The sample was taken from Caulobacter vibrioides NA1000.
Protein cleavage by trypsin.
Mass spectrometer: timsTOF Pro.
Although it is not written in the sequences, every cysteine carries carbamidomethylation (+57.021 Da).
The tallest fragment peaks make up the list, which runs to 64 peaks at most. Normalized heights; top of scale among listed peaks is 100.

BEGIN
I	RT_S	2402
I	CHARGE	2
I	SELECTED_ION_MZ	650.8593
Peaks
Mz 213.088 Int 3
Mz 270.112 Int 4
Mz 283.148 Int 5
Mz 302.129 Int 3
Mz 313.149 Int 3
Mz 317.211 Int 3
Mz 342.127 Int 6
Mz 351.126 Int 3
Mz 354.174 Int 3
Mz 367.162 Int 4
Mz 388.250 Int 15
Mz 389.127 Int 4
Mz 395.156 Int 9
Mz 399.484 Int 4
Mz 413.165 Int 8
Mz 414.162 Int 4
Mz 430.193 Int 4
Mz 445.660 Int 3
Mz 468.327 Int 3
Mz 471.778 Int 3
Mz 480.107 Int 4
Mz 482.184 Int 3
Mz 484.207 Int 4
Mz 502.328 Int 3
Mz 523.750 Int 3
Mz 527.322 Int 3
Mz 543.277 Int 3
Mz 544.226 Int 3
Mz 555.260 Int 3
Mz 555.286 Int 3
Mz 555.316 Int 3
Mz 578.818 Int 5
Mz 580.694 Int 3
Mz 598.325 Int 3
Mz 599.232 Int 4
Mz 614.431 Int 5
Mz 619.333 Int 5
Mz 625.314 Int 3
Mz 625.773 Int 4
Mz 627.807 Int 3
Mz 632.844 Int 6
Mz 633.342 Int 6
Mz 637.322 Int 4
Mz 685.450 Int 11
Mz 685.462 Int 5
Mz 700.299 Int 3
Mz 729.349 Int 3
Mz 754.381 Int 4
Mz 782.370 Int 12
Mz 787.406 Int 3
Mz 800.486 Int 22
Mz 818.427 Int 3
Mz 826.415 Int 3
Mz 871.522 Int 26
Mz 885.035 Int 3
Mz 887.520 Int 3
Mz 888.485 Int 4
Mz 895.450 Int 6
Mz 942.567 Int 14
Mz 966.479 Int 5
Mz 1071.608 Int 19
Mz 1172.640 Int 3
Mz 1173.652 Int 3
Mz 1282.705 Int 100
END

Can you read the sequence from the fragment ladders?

Neutral mass 1299.704 Da (precursor m/z 650.8593, 2+).

Start at 19.018 (water plus a proton) and follow the y series from the C-terminus:
y? 388.250: +369.232 = an unread stretch
y? 614.431: +226.181 = a mass that would fit L/I + L/I
y? 685.462: +71.031 = A
y? 800.486: +115.024 = D
y? 871.522: +71.036 = A
y? 942.567: +71.045 = A
y? 1071.608: +129.041 = E
y? 1172.640: +101.032 = T
Subtract the last y ion from the whole peptide (MH+): 128.07 = Q

Partial sequence: QTEAADA[226.181 Da][369.232 Da].

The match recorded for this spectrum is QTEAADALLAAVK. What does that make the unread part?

LL accounts for the 226.181 gap (calc. 226.168).
AAVK accounts for the 369.232 gap (calc. 369.238).
Calculated mass 1299.703 Da; observed 1299.704 Da.

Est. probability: 0.99
Annotation: 871.522 (y9); 800.486 (y8); 1071.608 (y11); 388.250 (y4); 942.567 (y10); 782.370 (b8-H2O); 413.165 (b4-NH3); 342.127 (b3-NH3); 895.450 (b9-H2O); 966.479 (b10-H2O); 614.431 (y6); 685.462 (y7); 599.232 (b6-NH3); 430.193 (b4); 484.207 (b5-NH3); 213.088 (b2-NH3); 1172.640 (y12); 1173.652 (y12 isotope); 471.778 (y10++)